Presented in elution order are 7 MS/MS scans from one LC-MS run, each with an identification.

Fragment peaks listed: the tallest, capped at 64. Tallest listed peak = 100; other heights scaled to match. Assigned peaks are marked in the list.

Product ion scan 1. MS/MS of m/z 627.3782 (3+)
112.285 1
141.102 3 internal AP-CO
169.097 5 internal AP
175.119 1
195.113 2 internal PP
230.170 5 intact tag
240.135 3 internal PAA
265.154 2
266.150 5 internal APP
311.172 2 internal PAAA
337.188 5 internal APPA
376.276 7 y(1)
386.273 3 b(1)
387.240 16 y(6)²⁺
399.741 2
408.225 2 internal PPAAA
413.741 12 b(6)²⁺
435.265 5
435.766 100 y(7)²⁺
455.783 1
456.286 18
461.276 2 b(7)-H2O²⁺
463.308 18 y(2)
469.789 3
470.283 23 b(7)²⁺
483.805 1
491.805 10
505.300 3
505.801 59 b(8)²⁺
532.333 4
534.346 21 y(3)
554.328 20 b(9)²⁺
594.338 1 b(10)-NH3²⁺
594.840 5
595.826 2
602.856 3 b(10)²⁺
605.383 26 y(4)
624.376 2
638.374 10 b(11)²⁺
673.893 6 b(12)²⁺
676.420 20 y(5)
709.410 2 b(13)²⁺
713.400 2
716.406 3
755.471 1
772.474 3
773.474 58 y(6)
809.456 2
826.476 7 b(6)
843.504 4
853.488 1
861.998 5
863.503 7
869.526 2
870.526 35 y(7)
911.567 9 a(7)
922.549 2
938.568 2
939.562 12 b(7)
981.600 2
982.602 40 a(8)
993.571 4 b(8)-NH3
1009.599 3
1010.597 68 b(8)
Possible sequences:
1. [TMT6plex]-RPGQASLAPPAAASK[TMT6plex], high
Modified residues: a TMT 6/10/11-plex tag on the N-terminus and a TMT 6/10/11-plex tag on K15; Monoisotopic mass: 1879.1045 Da; Observed mass: 1879.113 Da

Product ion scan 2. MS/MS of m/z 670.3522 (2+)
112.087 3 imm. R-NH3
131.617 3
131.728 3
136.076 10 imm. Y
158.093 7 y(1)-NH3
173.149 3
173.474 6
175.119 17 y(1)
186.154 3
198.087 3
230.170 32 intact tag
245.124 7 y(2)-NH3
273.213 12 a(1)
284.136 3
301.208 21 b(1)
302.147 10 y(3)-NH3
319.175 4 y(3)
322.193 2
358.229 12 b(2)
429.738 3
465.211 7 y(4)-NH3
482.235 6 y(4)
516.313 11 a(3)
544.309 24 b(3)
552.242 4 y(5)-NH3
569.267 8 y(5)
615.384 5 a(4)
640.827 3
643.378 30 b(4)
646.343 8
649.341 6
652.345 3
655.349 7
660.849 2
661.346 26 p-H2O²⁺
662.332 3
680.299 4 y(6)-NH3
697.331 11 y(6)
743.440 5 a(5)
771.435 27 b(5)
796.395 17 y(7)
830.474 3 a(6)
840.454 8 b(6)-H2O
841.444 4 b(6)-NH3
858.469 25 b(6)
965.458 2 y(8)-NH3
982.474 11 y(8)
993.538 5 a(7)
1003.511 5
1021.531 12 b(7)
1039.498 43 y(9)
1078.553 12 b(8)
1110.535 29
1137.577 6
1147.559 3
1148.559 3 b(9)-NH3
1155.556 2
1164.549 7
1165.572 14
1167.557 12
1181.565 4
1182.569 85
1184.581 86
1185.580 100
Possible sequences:
1. [TMT6plex]-AGWVQSYGSR, high
Modified residues: a TMT 6/10/11-plex tag on the N-terminus; Monoisotopic mass: 1338.6883 Da; Observed mass: 1338.690 Da

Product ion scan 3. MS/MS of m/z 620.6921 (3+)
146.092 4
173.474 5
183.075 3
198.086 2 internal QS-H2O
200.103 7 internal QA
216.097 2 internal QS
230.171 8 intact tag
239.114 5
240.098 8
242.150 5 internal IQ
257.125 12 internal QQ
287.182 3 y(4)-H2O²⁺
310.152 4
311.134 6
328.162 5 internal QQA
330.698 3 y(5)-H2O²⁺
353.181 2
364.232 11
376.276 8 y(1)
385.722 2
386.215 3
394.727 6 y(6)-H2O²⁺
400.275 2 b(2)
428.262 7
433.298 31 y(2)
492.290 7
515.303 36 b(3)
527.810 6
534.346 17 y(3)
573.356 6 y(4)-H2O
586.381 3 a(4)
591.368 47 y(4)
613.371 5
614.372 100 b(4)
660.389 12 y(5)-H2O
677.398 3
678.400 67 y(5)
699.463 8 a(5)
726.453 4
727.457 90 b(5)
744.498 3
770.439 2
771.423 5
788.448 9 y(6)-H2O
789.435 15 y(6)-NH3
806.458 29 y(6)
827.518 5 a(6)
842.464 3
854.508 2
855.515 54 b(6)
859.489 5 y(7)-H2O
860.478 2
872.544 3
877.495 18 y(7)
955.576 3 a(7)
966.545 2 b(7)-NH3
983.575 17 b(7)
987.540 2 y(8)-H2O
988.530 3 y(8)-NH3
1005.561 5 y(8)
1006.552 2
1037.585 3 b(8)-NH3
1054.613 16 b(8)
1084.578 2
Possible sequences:
1. [TMT6plex]-GLDVIQQAQSGTGK[TMT6plex], high
Modified residues: a TMT 6/10/11-plex tag on the N-terminus and a TMT 6/10/11-plex tag on K14; Monoisotopic mass: 1859.0518 Da; Observed mass: 1859.054 Da

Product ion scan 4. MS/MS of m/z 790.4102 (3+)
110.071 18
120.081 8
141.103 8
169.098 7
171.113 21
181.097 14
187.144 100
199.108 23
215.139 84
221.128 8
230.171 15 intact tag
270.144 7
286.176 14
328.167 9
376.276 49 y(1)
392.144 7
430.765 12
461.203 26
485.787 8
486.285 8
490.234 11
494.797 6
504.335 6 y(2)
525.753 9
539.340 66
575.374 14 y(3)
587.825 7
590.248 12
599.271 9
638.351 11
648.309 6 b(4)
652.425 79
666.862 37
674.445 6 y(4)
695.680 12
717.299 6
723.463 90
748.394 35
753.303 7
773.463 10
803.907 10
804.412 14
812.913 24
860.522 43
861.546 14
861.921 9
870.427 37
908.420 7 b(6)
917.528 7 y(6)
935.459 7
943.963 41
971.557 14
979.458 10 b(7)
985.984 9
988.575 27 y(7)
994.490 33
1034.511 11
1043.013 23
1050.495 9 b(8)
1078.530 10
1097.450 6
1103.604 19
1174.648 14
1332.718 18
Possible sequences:
1. [TMT6plex]-DESSPYAAM[Oxidation]LAAQDVAQK[TMT6plex], fairly high
Modified residues: a TMT 6/10/11-plex tag on the N-terminus, oxidation on M9 and a TMT 6/10/11-plex tag on K18; Monoisotopic mass: 2368.1986 Da; Observed mass: 2368.209 Da

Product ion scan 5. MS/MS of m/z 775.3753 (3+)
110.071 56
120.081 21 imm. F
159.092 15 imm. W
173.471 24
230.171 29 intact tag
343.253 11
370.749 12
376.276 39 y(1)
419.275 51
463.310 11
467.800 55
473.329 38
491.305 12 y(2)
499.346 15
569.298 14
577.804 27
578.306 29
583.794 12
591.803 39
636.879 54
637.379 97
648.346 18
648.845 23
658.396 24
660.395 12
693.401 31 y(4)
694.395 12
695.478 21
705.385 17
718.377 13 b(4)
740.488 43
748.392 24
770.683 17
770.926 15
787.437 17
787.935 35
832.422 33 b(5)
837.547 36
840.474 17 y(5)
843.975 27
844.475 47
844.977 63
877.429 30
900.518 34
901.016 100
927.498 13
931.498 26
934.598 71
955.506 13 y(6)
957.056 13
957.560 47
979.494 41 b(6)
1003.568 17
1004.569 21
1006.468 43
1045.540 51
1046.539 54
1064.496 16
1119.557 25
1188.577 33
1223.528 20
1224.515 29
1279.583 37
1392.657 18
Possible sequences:
1. [TMT6plex]-NC[Carbamidomethyl]LTNFWGM[Oxidation]DFTTDK[TMT6plex], fairly high
Modified residues: a TMT 6/10/11-plex tag on the N-terminus, carbamidomethylation on C2, oxidation on M9 and a TMT 6/10/11-plex tag on K15; Monoisotopic mass: 2323.1019 Da; Observed mass: 2323.104 Da
Probably mixed in: [TMT6plex]-GC[Carbamidomethyl]TSLEELC[Carbamidomethyl]IPPPGLPK[TMT6plex] (3+, m/z 776.09): y(2) 473.33, y(5) 740.49, b(5) 748.39, y(6) 837.55, b(6) 877.43, y(7) 934.60, b(8) 1119.56

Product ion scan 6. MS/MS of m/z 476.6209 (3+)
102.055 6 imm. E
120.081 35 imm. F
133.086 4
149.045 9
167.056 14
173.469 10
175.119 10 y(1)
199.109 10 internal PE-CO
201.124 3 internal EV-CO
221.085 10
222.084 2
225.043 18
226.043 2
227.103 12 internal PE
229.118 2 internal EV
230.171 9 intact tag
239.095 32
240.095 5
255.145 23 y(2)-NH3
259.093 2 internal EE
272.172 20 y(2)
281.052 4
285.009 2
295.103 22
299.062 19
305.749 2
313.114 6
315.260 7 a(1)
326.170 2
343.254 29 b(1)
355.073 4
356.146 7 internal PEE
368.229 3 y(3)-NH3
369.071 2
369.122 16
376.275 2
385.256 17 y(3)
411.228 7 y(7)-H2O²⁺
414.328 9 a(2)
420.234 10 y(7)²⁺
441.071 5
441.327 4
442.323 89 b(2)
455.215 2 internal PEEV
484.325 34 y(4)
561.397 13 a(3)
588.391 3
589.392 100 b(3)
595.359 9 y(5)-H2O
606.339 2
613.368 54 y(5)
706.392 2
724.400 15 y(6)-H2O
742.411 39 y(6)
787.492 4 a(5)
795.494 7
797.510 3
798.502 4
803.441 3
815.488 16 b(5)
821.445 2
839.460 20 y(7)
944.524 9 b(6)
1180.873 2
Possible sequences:
1. [TMT6plex]-LVFPEEVLPR, high
Modified residues: a TMT 6/10/11-plex tag on the N-terminus; Monoisotopic mass: 1426.8387 Da; Observed mass: 1426.841 Da

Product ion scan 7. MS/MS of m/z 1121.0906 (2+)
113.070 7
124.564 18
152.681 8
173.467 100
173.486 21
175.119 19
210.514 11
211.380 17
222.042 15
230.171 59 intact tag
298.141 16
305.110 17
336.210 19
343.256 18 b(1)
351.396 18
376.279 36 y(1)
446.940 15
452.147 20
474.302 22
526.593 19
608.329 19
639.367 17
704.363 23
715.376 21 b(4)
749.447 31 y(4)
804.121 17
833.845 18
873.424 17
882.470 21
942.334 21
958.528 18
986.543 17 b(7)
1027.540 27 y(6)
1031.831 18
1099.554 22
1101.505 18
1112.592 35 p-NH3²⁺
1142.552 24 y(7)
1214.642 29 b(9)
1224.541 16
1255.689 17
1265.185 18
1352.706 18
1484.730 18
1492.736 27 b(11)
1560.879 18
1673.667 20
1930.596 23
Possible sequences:
1. [TMT6plex]-LNEETGLIDYDMLEK[TMT6plex], high
Modified residues: a TMT 6/10/11-plex tag on the N-terminus and a TMT 6/10/11-plex tag on K15; Monoisotopic mass: 2240.1652 Da; Observed mass: 2240.167 Da

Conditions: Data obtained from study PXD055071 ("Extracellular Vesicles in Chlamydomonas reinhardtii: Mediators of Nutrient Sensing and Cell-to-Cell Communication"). Sample: Chlamydomonas reinhardtii. The study examines extracellular vesicles released by the green microalga Chlamydomonas reinhardtii at different growth stages and under nitrogen depletion. EV proteomes were compared across logarithmic growth, nitrogen depletion and plateau (stationary) stage cultures, each in triplicate. Cells grown in TAP or nitrogen-free TAP under continuous light at 25 °C; extracellular vesicles isolated from culture medium and proteins analysed by LC-MS/MS on an Orbitrap Fusion. Sample details: material: extracellular vesicles from culture medium. Digestion was done with trypsin. Acquisition details: instrument Orbitrap Fusion, fragmentation HCD.